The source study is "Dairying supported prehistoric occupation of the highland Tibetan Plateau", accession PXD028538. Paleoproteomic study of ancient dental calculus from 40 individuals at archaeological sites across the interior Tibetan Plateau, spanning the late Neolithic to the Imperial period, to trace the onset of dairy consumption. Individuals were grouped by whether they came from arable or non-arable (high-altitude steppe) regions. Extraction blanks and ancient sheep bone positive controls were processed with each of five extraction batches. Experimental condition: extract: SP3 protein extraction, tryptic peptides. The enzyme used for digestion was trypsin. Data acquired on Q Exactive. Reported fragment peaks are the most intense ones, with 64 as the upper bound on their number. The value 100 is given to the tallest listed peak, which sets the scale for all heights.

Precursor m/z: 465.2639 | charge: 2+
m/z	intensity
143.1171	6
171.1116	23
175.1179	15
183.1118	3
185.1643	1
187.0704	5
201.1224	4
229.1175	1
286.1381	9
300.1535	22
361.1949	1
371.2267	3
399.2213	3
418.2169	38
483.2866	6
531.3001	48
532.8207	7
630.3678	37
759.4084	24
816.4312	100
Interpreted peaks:
175.1179 y1
361.1949 y2
418.2169 y3
531.3001 y4
630.3678 y5
759.4084 y6
816.4312 y7
171.1116 b2
300.1535 b3
399.2213 b4
143.1171 a2
371.2267 a4
187.0704 internal GE
201.1224 internal EV-CO
229.1175 internal EV
286.1381 internal GEV
Peptide call: IGEVLGWR, confident, 99%
Modifications: none
Elemental formula: C43H68N12O11
Mass error: +0.2 ppm
Intensity explained: 95%
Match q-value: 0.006
Neutral mass: 928.513 Da
Residues whose order the peaks leave open: none